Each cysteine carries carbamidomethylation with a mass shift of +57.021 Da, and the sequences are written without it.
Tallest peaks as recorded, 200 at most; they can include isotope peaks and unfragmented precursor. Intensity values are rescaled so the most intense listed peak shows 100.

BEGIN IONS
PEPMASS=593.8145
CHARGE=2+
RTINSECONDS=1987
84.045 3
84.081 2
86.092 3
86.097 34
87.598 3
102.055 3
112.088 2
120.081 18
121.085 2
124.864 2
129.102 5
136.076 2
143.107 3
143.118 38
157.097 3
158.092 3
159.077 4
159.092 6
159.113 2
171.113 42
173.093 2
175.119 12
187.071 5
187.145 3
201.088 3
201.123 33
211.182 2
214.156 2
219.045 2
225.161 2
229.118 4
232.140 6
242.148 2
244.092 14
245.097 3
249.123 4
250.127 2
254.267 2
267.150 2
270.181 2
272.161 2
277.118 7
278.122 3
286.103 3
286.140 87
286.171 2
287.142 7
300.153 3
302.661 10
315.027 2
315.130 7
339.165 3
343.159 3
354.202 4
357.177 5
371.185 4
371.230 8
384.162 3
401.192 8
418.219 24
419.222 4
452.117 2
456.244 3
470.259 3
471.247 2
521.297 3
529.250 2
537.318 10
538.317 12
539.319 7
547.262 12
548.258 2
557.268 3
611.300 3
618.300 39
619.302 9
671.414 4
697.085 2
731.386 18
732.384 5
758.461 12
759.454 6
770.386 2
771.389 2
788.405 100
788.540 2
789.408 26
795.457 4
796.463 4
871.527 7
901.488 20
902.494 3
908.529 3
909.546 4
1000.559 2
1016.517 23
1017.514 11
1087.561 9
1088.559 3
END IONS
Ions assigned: 788.405 (y7) | 286.140 (b3) | 171.113 (b2) | 618.300 (y5) | 143.118 (a2) | 86.097 (imm L/I) | 201.123 (int. DI-CO) | 789.408 (y7 13C) | 418.219 (y3) | 1016.517 (y9) | 901.488 (y8) | 731.386 (y6) | 547.262 (y4) | 175.119 (y1) | 1017.514 (y9 13C) | 1087.561 (y10) | 619.302 (y5 13C) | 401.192 (y3-NH3) | 287.142 (b3 13C) | 232.140 (y2) | 159.092 (imm W) | 187.071 (int. AD) | 732.384 (y6 13C) | 357.177 (int. ADIG) | 229.118 (int. DI) | 159.077 (int. AD-CO) | 419.222 (y3 13C) | 456.244 (b5) | 902.494 (y8 13C) | 300.153 (int. ADI) | 84.045 (imm E-H2O) | 102.055 (imm E) | 1088.559 (y10 13C) | 158.092 (y1-NH3) | 201.088 (int. AE) | 242.148 (int. GLA) | 529.250 (y4-H2O) | 173.093 (int. AE-CO) | 112.088 (imm R-NH3)
Peptide: VADIGLAEWGR
P(correct): 99%
Molecular formula: C53H83N15O16
Monoisotopic mass: 1185.6142 Da
Backbone bonds with an ion: 10 of 10
Order not fixed by the main ion series: none

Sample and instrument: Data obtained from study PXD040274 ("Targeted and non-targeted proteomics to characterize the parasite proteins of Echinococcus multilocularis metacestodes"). The sample was sourced from Echinococcus multilocularis. Sample details: material: metacestode vesicle tissue; method: nanoLC C18, Q Exactive, data-dependent label-free. The protease here was trypsin. Precursor fragmentation: HCD.